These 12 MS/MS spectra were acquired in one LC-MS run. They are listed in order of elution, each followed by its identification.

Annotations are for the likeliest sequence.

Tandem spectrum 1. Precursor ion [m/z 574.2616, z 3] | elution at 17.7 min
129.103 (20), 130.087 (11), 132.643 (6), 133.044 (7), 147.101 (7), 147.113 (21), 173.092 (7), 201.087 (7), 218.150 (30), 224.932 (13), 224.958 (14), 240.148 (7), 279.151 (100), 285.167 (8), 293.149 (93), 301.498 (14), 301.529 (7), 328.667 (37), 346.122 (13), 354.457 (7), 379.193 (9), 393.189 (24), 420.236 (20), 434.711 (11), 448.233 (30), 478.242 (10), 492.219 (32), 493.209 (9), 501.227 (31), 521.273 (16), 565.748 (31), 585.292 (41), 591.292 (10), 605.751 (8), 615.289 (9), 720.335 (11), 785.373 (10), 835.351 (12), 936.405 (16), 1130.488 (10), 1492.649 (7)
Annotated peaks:
- 147.113: y1 +K
- 218.150: y2 +A
- 492.219: y4 +C(cam)N
- 591.292: y5 +V
- 720.335: y6 +E
- 936.405: y8 +TD
- 285.167: b2 +RQ
- 448.233: b3 +Y
- 585.292: b4 +H
- 293.149: b4 2+
- 328.667: b5 2+ +A
- 785.373: b6 +E
- 393.189: b6 2+
- 501.227: b8 2+ +TD
- 1130.488: b9 +E
- 565.748: b9 2+
- 615.289: b10 2+ +V
- 129.103: y1-H2O
- 130.087: y1-NH3
- 434.711: b7-H2O 2+
- 420.236: a3
- 173.092: int AE-CO
- 201.087: int AE
- 133.044: immonium C(cam)
Plausible peptides:
1) RQYHAETDEVC(cam)NAK | 99%
Mass error: -0.3 ppm
Cleavages seen: 10 of 13

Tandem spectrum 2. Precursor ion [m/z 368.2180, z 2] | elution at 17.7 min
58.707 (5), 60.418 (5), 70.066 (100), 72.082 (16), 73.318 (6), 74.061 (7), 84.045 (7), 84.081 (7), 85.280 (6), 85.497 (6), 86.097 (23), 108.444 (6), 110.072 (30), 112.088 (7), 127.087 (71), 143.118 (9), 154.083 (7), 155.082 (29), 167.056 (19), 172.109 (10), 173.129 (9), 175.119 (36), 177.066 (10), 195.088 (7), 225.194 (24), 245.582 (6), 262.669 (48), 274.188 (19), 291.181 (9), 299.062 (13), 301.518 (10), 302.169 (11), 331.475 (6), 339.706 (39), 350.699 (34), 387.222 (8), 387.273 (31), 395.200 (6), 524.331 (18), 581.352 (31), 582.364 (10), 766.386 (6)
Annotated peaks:
- 175.119: y1 +R
- 274.188: y2 +V
- 387.273: y3 +L
- 524.331: y4 +H
- 262.669: y4 2+
- 581.352: y5 +G
- 291.181: y5 2+
- 339.706: y6 2+ +P
- 155.082: b2 +GP
- 127.087: a2
- 195.088: int GH
- 70.066: immonium P
- 72.082: immonium V
- 86.097: immonium L/I
- 110.072: immonium H
- 112.088: immonium R-NH3
Plausible peptides:
1) GPGHLVR | 99%
Mass error: +3.7 ppm
Cleavages seen: 6 of 6

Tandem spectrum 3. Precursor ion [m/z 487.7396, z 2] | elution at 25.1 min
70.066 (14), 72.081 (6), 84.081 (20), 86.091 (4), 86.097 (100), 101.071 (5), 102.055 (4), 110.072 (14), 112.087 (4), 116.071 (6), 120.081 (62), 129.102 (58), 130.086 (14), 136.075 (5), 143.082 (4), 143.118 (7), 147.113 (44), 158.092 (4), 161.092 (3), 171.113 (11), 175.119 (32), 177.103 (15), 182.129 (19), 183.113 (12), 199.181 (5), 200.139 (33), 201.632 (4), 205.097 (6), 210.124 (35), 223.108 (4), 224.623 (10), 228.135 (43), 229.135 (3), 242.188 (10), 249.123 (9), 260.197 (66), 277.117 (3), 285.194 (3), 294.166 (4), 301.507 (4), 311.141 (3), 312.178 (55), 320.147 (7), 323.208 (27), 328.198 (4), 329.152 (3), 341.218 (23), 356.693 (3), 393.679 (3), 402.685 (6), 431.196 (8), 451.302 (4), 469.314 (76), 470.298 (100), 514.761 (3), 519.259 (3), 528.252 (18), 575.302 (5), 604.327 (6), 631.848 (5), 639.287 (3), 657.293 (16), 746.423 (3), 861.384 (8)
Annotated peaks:
- 175.119: y1 +R
- 312.178: y2 +H
- 528.252: y4 +TD
- 657.293: y5 +E
- 329.152: y5 2+
- 402.685: y6 2+ +F
- 861.384: y7 +G
- 431.196: y7 2+
- 171.113: b2 +LG
- 158.092: y1-NH3
- 294.166: y2-H2O
- 639.287: y5-H2O
- 320.147: y5-H2O 2+
- 393.679: y6-H2O 2+
- 143.118: a2
- 86.097: immonium L/I
- 102.055: immonium E
- 110.072: immonium H
- 112.087: immonium R-NH3
- 120.081: immonium F
Plausible peptides:
1) LGFETDHR | 99%
Mass error: +3.0 ppm
Cleavages seen: 6 of 7
Organism: Streptomyces peucetius

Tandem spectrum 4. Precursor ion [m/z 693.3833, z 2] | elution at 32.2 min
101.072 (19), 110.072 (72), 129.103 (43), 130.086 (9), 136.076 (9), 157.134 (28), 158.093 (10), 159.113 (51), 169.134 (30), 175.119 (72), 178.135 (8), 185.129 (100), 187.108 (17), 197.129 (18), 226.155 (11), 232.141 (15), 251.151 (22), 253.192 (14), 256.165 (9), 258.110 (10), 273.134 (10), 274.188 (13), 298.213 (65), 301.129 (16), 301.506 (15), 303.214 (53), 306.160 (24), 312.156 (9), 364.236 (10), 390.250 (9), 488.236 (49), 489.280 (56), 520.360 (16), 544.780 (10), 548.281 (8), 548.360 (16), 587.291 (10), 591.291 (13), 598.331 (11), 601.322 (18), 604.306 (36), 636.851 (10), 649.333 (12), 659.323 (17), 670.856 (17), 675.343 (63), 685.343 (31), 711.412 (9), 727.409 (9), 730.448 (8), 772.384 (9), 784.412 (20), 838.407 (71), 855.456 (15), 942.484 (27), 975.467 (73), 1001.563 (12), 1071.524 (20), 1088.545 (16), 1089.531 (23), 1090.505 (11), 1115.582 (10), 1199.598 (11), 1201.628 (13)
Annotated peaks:
- 175.119: y1 +R
- 303.214: y2 +K
- 489.280: y4 +GE
- 604.306: y5 +D
- 675.343: y6 +A
- 838.407: y7 +Y
- 975.467: y8 +H
- 488.236: y8 2+
- 1088.545: y9 +L
- 544.780: y9 2+
- 1201.628: y10 +L
- 601.322: y10 2+
- 185.129: b2 +IA
- 298.213: b3 +L
- 548.360: b5 +LH
- 158.093: y1-NH3
- 1071.524: y9-NH3
- 157.134: a2
- 520.360: a5
- 251.151: int LH
- 273.134: int HY-CO
- 301.129: int HY
- 364.236: int LLH
- 110.072: immonium H
- 136.076: immonium Y
Plausible peptides:
1) IALLHYADGEKR | 99%
Mass error: +4.1 ppm
Cleavages seen: 9 of 11
Organism: Streptomyces peucetius

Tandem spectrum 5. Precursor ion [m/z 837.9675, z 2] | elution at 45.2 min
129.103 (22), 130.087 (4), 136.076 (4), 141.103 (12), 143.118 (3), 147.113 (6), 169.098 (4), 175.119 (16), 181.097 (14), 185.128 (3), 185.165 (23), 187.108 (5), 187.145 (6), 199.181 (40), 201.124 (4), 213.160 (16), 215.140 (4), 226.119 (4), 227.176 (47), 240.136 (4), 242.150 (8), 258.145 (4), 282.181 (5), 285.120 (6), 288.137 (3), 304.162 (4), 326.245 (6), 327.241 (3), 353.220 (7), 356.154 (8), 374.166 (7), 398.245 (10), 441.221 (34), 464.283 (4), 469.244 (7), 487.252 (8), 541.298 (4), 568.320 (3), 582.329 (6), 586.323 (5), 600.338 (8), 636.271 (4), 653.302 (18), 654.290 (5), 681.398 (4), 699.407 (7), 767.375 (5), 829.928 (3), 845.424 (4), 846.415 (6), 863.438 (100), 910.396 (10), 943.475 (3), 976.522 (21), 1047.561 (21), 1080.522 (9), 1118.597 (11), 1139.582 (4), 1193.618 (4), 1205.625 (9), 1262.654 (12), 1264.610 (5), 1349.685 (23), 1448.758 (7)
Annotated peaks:
- 175.119: y1 +R
- 304.162: y2 +E
- 441.221: y3 +H
- 653.302: y5 +PD
- 863.438: y7 +PL
- 976.522: y8 +L
- 1047.561: y9 +A
- 1118.597: y10 +A
- 1205.625: y11 +S
- 1262.654: y12 +G
- 1349.685: y13 +S
- 1448.758: y14 +V
- 227.176: b2 +LL
- 326.245: b3 +V
- 699.407: b8
- 636.271: y5-NH3
- 845.424: y7-H2O
- 846.415: y7-NH3
- 681.398: b8-H2O
- 199.181: a2
- 169.098: int VS-H2O
- 185.128: int AL
- 185.165: int LV-CO
- 187.108: int VS
- 213.160: int LV
- 282.181: int ALP
- 353.220: int AALP
Plausible peptides:
1) LLVSGSAALPLPDHER | 99%
Mass error: +6.2 ppm
Cleavages seen: 12 of 15
Organism: Streptomyces peucetius

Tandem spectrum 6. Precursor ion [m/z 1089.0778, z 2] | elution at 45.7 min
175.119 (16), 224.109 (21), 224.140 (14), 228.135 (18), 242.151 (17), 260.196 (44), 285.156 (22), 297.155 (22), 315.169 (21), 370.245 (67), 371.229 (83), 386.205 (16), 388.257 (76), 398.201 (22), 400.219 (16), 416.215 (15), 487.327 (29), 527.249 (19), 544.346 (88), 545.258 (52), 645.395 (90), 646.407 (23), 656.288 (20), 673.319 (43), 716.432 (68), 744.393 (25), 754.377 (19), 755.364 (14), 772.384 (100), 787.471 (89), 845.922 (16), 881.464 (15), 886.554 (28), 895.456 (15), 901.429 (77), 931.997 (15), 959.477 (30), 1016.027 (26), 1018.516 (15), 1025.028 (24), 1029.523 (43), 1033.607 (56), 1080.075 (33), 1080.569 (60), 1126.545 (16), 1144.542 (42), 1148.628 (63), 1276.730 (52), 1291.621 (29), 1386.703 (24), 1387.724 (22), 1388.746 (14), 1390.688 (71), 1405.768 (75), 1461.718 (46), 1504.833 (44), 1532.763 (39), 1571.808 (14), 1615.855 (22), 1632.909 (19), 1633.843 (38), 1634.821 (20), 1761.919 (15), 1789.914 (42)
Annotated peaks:
- 260.196: y2 +LK
- 388.257: y3 +Q
- 487.327: y4 +V
- 544.346: y5 +G
- 645.395: y6 +T
- 716.432: y7 +A
- 787.471: y8 +A
- 1033.607: y10 +FV
- 1148.628: y11 +D
- 1276.730: y12 +K
- 1405.768: y13 +E
- 1504.833: y14 +V
- 1632.909: y15 +Q
- 1761.919: y16 +E
- 881.464: y16 2+
- 931.997: y17 2+ +T
- 1025.028: y19 2+ +GE
- 315.169: b3 +KGE
- 416.215: b4 +T
- 545.258: b5 +E
- 673.319: b6 +Q
- 772.384: b7 +V
- 901.429: b8 +E
- 1029.523: b9 +K
- 1144.542: b10 +D
- 1291.621: b11 +F
- 1390.688: b12 +V
- 1461.718: b13 +A
- 1532.763: b14 +A
- 845.922: b16 2+ +TG
- 1789.914: b17 +V
- 895.456: b17 2+
- 959.477: b18 2+ +Q
- 1016.027: b19 2+ +L
- 370.245: y3-H2O
- 371.229: y3-NH3
- 1388.746: y13-NH3
- 1615.855: y15-NH3
- 297.155: b3-H2O
- 398.201: b4-H2O
- 527.249: b5-H2O
- 656.288: b6-NH3
- 754.377: b7-H2O
- 755.364: b7-NH3
- 1126.545: b10-H2O
- 744.393: a7
- 1080.075: p-H2O 2+
- 1080.569: p-NH3 2+
- 228.135: int QV
- 242.151: int QL
- 285.156: int GVQ
- 386.205: int TGVQ
Plausible peptides:
1) KGETEQVEKDFVAATGVQLK | 99%
Mass error: +1.6 ppm
Cleavages seen: 18 of 19
Organism: Streptomyces peucetius

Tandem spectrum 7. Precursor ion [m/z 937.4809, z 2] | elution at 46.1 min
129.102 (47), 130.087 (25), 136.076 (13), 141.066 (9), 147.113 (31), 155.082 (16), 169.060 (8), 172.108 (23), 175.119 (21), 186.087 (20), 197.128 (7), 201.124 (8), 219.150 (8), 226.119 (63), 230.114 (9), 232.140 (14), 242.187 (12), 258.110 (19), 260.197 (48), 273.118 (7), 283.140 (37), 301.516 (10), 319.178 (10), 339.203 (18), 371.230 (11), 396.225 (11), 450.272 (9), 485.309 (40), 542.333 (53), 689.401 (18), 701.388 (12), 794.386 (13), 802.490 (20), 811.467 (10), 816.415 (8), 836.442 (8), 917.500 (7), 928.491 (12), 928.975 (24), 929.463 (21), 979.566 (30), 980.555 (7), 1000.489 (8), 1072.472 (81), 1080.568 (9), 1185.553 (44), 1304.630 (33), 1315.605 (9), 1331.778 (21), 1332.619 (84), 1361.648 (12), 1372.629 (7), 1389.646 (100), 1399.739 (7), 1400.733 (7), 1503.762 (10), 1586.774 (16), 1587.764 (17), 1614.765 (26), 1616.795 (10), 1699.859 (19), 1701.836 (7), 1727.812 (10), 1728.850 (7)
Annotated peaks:
- 147.113: y1 +K
- 260.197: y2 +L
- 485.309: y4 +PQ
- 542.333: y5 +G
- 689.401: y6 +F
- 802.490: y7 +L
- 917.500: y8 +D
- 1080.568: y9 +Y
- 1399.739: y11 +YR
- 186.087: b2 +AN
- 273.118: b3 +S
- 794.386: b7
- 1072.472: b9 +YD
- 1185.553: b10 +L
- 1332.619: b11 +F
- 1389.646: b12 +G
- 1614.765: b14 +PQ
- 1727.812: b15 +L
- 129.102: y1-H2O
- 130.087: y1-NH3
- 242.187: y2-H2O
- 371.230: y3-NH3
- 169.060: b2-NH3
- 1315.605: b11-NH3
- 1372.629: b12-NH3
- 1304.630: a11
- 1361.648: a12
- 928.975: p-NH3 2+
- 155.082: int GP
- 226.119: int PQ
- 283.140: int GPQ
- 339.203: int PQL
- 396.225: int GPQL
- 136.076: immonium Y
- 1400.733: y11 isotope
Plausible peptides:
1) ANSTTYRYDLFGPQLK | 99%
Mass error: +5.5 ppm
Cleavages seen: 11 of 15

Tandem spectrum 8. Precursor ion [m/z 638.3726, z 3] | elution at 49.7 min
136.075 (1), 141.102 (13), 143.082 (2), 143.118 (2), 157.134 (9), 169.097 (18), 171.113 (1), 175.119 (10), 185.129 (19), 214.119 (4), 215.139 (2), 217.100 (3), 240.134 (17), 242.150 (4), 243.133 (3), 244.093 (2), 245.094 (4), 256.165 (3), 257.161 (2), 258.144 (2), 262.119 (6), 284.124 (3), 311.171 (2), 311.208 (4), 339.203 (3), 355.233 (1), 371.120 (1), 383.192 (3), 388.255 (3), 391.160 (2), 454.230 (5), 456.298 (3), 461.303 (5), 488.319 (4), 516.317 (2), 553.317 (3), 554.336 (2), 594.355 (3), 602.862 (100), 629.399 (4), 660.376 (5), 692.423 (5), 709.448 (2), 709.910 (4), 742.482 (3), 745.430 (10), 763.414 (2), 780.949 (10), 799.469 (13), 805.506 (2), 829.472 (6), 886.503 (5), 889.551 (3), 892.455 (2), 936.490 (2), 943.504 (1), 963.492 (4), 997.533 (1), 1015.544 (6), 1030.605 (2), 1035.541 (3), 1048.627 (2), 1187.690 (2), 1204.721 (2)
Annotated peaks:
- 175.119: y1 +R
- 456.298: y4 +PLA
- 709.448: y6 +PR
- 461.303: y8 2+ +VL
- 554.336: y10 2+ +GE
- 1204.721: y11 +P
- 602.862: y11 2+
- 660.376: y12 2+ +D
- 709.910: y13 2+ +V
- 745.430: y14 2+ +A
- 780.949: y15 2+ +A
- 829.472: y16 2+ +P
- 553.317: y16 3+
- 185.129: b2 +IA
- 256.165: b3 +A
- 594.355: b7
- 692.423: y6-NH3
- 805.506: y7-NH3
- 1187.690: y11-NH3
- 157.134: a2
- 141.102: int AP-CO
- 143.082: int AA
- 143.118: int AV-CO
- 169.097: int AP
- 171.113: int AV
- 240.134: int AAP
- 242.150: int AAV
- 284.124: int PGE
- 311.171: int AAPA
- 339.203: int PAAV
- 383.192: int AVDP
- 454.230: int PAAVD
Plausible peptides:
1) IAAPAAVDPGEVLPRPLAR | 99%
Mass error: +3.4 ppm
Cleavages seen: 12 of 18
Organism: Streptomyces peucetius

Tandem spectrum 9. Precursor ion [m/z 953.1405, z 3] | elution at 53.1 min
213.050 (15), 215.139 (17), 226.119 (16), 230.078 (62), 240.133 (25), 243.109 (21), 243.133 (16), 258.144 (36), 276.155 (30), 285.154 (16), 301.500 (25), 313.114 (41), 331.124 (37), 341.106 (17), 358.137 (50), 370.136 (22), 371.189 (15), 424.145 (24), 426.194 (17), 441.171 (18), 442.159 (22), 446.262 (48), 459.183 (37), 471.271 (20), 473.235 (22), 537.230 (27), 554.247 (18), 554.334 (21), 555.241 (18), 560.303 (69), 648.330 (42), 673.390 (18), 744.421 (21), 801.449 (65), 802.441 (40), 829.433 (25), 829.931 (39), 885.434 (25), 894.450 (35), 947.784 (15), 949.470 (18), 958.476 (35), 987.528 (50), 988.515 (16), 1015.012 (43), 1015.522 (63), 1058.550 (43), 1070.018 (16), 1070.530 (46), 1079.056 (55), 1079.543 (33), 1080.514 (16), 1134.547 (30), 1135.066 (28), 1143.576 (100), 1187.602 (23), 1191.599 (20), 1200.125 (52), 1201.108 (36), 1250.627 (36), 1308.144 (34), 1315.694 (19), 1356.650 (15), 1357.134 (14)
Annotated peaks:
- 276.155: y2 +EK
- 446.262: y4 +GL
- 560.303: y5 +N
- 673.390: y6 +I
- 744.421: y7 +A
- 801.449: y8 +G
- 987.528: y9 +W
- 1058.550: y10 +A
- 1187.602: y11 +E
- 1315.694: y12 +K
- 829.433: y15 2+ +ARD
- 958.476: y17 2+ +EE
- 1015.012: y18 2+ +L
- 1079.056: y19 2+ +Q
- 1143.576: y20 2+ +E
- 1200.125: y21 2+ +L
- 1250.627: y22 2+ +T
- 1308.144: y23 2+ +D
- 243.109: b3 +GAN
- 358.137: b4 +D
- 459.183: b5 +T
- 258.144: y2-H2O
- 885.434: y16-NH3 2+
- 949.470: y17-H2O 2+
- 1070.530: y19-NH3 2+
- 1134.547: y20-H2O 2+
- 1135.066: y20-NH3 2+
- 1191.599: y21-NH3 2+
- 1356.650: y24-NH3 2+
- 341.106: b4-NH3
- 441.171: b5-H2O
- 442.159: b5-NH3
- 554.247: b6-H2O
- 555.241: b6-NH3
- 215.139: int TL
- 230.078: int ND
- 243.133: int LE
- 285.154: int ING
- 313.114: int NDT-H2O
- 331.124: int NDT
- 371.189: int LEQ
- 829.931: y15 2+ isotope
- 1015.522: y18 2+ isotope
Plausible peptides:
1) GANDTLEQLEEARDKEAWGAINGLEK | 99%
Mass error: +3.7 ppm
Cleavages seen: 18 of 25

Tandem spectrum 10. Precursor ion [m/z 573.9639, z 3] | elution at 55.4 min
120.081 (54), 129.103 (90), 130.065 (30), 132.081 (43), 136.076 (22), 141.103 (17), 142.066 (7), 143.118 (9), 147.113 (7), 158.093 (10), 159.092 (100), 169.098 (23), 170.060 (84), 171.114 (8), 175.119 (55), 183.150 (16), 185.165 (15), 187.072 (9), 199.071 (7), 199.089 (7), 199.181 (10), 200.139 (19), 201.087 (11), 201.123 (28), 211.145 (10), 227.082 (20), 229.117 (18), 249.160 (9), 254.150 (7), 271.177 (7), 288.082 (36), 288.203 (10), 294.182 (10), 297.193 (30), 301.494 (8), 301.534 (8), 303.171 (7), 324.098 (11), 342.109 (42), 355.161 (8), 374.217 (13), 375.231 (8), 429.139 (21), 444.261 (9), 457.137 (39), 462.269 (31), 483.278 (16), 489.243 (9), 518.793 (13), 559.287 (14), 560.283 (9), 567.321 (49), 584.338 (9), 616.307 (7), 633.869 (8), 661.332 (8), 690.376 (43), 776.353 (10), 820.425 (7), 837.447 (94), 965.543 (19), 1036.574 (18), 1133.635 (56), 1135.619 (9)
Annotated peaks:
- 175.119: y1 +R
- 288.203: y2 +L
- 375.231: y3 +S
- 462.269: y4 +S
- 690.376: y6 +DL
- 837.447: y7 +F
- 965.543: y8 +K
- 483.278: y8 2+
- 1036.574: y9 +A
- 518.793: y9 2+
- 1133.635: y10 +P
- 567.321: y10 2+
- 158.093: y1-NH3
- 271.177: y2-NH3
- 444.261: y4-H2O
- 820.425: y7-NH3
- 141.103: int PA-CO
- 169.098: int PA
- 183.150: int IP-CO
- 200.139: int AK
- 201.123: int LS
- 211.145: int IP
- 229.117: int DI
- 288.082: int GDD
- 297.193: int PAK
- 559.287: int PAKFD
- 120.081: immonium F
- 159.092: immonium W
Plausible peptides:
1) WGDDIPAKFDLSSLR | 99%
Mass error: +4.1 ppm
Cleavages seen: 9 of 14
Organism: Streptomyces peucetius

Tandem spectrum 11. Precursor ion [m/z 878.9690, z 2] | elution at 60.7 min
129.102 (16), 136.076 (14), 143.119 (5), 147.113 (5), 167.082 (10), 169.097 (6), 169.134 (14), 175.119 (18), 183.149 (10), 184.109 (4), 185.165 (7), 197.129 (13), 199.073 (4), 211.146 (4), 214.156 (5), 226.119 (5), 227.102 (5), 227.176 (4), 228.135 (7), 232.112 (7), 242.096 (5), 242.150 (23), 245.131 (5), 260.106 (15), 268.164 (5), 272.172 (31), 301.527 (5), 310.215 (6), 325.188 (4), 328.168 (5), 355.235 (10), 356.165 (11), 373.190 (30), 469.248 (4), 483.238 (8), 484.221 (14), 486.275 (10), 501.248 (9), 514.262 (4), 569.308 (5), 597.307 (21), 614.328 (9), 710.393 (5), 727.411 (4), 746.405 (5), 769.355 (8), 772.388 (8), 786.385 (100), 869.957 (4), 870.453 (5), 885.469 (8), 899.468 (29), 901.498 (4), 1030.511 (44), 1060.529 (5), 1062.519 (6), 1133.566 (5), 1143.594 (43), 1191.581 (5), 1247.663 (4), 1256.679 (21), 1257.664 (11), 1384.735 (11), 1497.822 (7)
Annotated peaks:
- 175.119: y1 +R
- 786.385: y8
- 899.468: y9 +I
- 1030.511: y10 +M
- 1143.594: y11 +L
- 1256.679: y12 +L
- 1384.735: y13 +Q
- 1497.822: y14 +L
- 260.106: b2 +QM
- 373.190: b3 +L
- 501.248: b4 +Q
- 614.328: b5 +L
- 727.411: b6 +L
- 769.355: y8-NH3
- 242.096: b2-H2O
- 356.165: b3-NH3
- 483.238: b4-H2O
- 484.221: b4-NH3
- 597.307: b5-NH3
- 710.393: b6-NH3
- 232.112: a2
- 869.957: p-H2O 2+
- 870.453: p-NH3 2+
- 183.149: int IP-CO
- 211.146: int IP
- 214.156: int LQ-CO
- 227.176: int LL
- 242.150: int LQ
- 245.131: int ML
- 355.235: int LQL
- 486.275: int MLQL
Plausible peptides:
1) QMLQLLMIPSGNNAAR | 99%
Mass error: +6.3 ppm
Cleavages seen: 8 of 15
Organism: Streptomyces peucetius

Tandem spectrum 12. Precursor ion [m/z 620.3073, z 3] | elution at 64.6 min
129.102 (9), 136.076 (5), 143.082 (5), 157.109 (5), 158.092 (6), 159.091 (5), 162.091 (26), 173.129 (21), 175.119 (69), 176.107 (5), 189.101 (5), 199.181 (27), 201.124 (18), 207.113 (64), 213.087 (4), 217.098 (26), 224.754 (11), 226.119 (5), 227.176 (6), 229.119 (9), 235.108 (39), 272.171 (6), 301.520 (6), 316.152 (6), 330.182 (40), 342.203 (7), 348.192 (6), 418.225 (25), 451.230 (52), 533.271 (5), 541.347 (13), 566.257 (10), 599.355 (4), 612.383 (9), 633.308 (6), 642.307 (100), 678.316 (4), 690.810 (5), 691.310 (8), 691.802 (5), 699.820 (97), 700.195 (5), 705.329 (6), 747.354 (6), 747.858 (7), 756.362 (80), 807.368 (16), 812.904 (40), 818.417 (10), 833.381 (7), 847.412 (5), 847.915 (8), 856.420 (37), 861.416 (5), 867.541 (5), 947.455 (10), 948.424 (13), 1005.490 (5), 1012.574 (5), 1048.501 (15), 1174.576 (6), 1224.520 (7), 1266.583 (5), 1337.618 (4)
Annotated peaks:
- 175.119: y1 +R
- 451.230: y3 +FE
- 226.119: y3 2+
- 566.257: y4 +D
- 418.225: y6 2+ +IR
- 533.271: y8 2+ +TE
- 642.307: y10 2+ +SM
- 699.820: y11 2+ +D
- 756.362: y12 2+ +L
- 812.904: y13 2+ +L
- 856.420: y14 2+ +S
- 235.108: b2 +FS
- 348.192: b3 +L
- 157.109: y1-H2O
- 158.092: y1-NH3
- 705.329: y5-NH3
- 818.417: y6-NH3
- 947.455: y7-NH3
- 1048.501: y8-NH3
- 1266.583: y10-NH3
- 633.308: y10-H2O 2+
- 690.810: y11-H2O 2+
- 691.310: y11-NH3 2+
- 747.354: y12-H2O 2+
- 847.412: y14-H2O 2+
- 847.915: y14-NH3 2+
- 217.098: b2-H2O
- 330.182: b3-H2O
- 207.113: a2
- 173.129: int SL-CO
- 199.181: int LL-CO
- 201.124: int SL
- 227.176: int LL
- 229.119: int LD
- 316.152: int LDS
- 342.203: int LLD
- 747.858: y12-H2O 2+ isotope
Plausible peptides:
1) FSLLDSMTEIRDFER | 99%
Mass error: +3.7 ppm
Cleavages seen: 10 of 14
Organism: Streptomyces peucetius
Probably co-isolated: RTSDFAEIAAALAPIGVR (3+), giving y5 541.347, y6 612.383, b7 807.368, y9 867.541

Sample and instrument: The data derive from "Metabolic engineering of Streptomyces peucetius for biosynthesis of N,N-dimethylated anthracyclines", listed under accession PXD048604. Organism of origin: Streptomyces peucetius subsp. caesius. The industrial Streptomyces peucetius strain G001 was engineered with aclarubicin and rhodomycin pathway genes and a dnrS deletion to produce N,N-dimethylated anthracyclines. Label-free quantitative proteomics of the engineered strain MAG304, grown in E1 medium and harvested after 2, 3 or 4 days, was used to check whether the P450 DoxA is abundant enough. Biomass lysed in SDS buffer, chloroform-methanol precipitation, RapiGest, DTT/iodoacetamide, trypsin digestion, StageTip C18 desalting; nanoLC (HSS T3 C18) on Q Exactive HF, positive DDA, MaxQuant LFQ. The proteins underwent trypsin digestion. The peptide ions were fragmented by HCD; the mass spectrometer was Q Exactive HF.